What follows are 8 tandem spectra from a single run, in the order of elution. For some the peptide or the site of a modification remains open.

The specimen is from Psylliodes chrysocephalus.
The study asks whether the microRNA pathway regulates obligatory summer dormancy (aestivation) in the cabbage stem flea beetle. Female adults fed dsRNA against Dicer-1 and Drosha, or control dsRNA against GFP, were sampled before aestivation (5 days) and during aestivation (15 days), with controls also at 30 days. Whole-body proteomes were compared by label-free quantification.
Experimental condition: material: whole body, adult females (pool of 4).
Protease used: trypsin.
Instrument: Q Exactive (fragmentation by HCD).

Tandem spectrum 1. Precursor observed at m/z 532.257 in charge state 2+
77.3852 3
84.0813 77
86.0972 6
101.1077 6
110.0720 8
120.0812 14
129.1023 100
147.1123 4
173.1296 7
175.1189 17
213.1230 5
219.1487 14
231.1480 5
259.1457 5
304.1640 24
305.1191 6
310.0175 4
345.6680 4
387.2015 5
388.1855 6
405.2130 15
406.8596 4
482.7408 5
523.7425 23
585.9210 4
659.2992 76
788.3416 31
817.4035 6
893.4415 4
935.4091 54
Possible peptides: {"KFEPEEER": 0.95}
Species: Psylliodes chrysocephalus
Annotation: 84.08 K-NH3 immonium | 101.11 a1 | 120.08 F immonium | 175.12 y1 | 259.15 b2-NH3 | 304.16 y2 | 387.20 b3-H2O | 388.19 b3-NH3 | 405.21 b3 | 523.74 parent-NH3^2+ | 659.30 y5 | 788.34 y6 | 935.41 y7

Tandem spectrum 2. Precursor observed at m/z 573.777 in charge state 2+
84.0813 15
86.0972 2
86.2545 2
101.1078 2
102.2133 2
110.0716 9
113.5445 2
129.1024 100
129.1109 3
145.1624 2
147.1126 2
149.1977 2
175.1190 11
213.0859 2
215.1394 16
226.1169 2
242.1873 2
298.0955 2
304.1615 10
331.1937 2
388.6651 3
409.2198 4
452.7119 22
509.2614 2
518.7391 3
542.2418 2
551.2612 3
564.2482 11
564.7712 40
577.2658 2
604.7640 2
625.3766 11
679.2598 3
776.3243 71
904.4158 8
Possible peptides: {"EIKPDMEER": 0.98}
Species: Psylliodes chrysocephalus
Annotation: 84.08 K-NH3 immonium | 86.10 L/I immonium | 101.11 K immonium | 175.12 y1 | 213.09 PD internal | 215.14 a2 | 242.19 IK internal | 304.16 y2 | 388.67 y6^2+ | 452.71 y7^2+ | 509.26 y8^2+ | 564.25 y4 | 564.77 parent-H2O^2+ | 679.26 y5 | 776.32 y6 | 904.42 y7

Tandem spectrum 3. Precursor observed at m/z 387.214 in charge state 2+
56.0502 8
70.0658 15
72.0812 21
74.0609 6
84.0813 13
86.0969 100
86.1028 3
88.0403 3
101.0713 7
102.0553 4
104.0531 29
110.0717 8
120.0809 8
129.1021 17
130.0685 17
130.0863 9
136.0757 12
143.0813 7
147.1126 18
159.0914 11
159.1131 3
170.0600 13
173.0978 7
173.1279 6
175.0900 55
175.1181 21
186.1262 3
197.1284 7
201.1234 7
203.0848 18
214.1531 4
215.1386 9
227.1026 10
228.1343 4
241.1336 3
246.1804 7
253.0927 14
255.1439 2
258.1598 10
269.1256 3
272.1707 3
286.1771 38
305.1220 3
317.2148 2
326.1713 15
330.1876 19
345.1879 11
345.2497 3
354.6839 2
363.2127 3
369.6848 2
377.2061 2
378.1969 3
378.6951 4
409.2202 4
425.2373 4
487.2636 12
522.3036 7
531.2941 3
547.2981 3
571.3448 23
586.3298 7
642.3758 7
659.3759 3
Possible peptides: {"MAPEVVK": 0.80}
Annotation: 70.07 P immonium | 72.08 V immonium | 84.08 K-NH3 immonium | 102.06 E immonium | 104.05 M immonium | 129.10 y1-H2O | 130.09 y1-NH3 | 147.11 y1 | 175.09 a2 | 203.08 b2 | 246.18 y2 | 286.18 y5^2+ | 326.17 PEV internal | 345.25 y3 | 425.24 PEVV internal | 571.34 y5 | 642.38 y6

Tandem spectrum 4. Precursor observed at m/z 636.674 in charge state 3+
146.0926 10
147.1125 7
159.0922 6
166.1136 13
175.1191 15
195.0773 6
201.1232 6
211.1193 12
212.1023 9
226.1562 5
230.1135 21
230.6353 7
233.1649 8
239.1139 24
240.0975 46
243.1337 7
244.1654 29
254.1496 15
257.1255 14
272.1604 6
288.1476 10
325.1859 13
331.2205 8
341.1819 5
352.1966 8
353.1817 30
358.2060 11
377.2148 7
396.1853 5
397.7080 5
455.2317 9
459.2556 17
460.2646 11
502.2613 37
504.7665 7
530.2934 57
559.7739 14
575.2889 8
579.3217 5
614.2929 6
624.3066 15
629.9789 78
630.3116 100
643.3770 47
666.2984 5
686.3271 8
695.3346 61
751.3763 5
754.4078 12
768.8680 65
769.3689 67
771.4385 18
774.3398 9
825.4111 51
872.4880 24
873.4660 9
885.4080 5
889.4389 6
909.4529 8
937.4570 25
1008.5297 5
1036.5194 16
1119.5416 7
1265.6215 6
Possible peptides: {"GTLLGHNGWVTQIATNPK picked at isotope +1": 0.90}
Annotation: 147.11 y1 | 159.09 W immonium | 226.16 y2-H2O | 244.17 y2 | 254.15 b3-H2O | 272.16 b3 | 341.18 y3-NH3 | 358.21 y3 | 377.21 y7-H2O^2+ | 459.26 y4 | 530.29 y5 | 579.32 b6 | 624.31 b12-NH3^2+ | 643.38 y6 | 754.41 y7-NH3 | 771.44 y7 | 872.49 y8

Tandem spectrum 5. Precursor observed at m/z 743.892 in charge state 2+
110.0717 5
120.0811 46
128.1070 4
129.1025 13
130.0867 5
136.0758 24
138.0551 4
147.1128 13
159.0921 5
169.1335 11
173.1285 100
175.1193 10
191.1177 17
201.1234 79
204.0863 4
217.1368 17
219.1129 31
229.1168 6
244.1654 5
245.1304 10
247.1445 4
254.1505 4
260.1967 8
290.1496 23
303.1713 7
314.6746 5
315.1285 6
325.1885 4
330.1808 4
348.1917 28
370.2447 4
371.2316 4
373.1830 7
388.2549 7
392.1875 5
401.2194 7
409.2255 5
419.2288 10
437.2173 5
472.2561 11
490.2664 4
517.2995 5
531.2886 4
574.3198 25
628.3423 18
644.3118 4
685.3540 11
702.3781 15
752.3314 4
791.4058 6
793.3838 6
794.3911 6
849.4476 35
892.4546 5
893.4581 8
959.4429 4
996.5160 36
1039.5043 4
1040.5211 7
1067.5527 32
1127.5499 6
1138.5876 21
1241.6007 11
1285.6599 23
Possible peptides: none found

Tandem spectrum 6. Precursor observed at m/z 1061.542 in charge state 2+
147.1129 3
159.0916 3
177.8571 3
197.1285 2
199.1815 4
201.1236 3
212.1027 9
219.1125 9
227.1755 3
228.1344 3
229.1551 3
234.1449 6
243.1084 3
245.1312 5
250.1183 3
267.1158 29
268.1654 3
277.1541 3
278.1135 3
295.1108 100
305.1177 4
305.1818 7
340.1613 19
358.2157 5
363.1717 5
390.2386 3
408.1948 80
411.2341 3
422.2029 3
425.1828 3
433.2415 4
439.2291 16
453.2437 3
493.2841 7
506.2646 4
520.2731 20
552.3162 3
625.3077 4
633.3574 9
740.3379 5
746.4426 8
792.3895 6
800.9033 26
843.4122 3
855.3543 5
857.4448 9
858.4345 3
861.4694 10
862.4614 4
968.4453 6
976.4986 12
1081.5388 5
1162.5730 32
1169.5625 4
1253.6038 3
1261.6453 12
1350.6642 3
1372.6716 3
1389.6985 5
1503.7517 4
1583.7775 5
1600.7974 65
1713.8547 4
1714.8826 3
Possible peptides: no confident match
Several fragments fit a peptide of similar m/z: YMLLPNQVWDDIISQASK, 2+, precursor 1061.04. Ions: 147.11 y1 | 234.14 y2 | 295.11 b2 | 305.18 y3 | 408.19 b3 | 433.24 y4 | 520.27 y5 | 633.36 y6 | 746.44 y7 | 861.47 y8 | 976.50 y9 | 1162.57 y10 | 1261.65 y11 | 1389.70 y12 | 1503.75 y13 | 1600.80 y14

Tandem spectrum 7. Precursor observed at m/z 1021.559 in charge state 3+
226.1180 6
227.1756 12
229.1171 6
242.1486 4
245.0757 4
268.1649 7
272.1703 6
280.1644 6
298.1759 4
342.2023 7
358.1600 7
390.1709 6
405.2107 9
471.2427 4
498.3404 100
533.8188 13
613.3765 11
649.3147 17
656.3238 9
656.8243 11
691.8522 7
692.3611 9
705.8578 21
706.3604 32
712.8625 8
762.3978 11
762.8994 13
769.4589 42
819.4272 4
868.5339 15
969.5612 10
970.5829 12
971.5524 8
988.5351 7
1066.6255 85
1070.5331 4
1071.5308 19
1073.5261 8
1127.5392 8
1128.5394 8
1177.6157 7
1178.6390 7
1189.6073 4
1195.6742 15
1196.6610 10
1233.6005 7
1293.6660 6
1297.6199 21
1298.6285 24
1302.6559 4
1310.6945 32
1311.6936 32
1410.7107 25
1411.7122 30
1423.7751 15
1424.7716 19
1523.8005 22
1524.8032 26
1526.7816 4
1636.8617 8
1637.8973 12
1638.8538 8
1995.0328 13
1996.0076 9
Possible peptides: no peptide assigned

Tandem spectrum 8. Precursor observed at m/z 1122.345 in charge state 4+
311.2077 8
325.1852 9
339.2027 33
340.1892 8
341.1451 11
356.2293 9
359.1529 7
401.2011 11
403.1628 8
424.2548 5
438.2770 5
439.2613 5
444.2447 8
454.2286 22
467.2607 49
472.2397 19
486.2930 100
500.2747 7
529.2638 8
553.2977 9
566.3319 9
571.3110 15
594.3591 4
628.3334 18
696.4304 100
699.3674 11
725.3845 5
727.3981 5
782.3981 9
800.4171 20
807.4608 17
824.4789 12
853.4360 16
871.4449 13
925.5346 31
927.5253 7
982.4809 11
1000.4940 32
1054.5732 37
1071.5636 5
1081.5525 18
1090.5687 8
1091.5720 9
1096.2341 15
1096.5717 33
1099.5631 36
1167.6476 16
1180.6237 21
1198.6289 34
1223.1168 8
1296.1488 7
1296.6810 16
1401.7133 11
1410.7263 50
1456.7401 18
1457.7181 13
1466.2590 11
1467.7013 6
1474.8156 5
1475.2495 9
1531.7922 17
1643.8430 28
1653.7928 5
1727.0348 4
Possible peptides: no confident match